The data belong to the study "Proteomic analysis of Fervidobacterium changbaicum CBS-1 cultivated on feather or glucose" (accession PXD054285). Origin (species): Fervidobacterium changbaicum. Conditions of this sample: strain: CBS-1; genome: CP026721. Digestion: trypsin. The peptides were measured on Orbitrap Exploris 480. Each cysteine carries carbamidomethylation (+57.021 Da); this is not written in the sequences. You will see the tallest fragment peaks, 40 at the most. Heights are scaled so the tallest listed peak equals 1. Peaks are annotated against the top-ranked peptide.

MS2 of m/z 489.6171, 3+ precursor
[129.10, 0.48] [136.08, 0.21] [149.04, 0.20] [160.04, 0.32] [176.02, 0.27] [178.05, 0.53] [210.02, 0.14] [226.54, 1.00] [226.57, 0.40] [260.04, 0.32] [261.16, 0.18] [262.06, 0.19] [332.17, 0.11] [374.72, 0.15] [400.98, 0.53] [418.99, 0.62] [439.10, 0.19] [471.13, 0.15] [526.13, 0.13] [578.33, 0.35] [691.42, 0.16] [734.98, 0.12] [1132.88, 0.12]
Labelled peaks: y(2) at 261.16 | y(5) at 578.33 | y(6) at 691.42 | y(1)-H2O at 129.10 | imm Y at 136.08
Potential peptides:
- IKKNEYLGFLNK, probable, 90%
Modified residues: none; Formula: C69H111N17O18; Error: +0.1 ppm; Bonds covered: 3 of 11; Precursor neutral mass: 1465.829 Da; Order not fixed by the main ion series: I1-Y6, G8-L10, N11-K12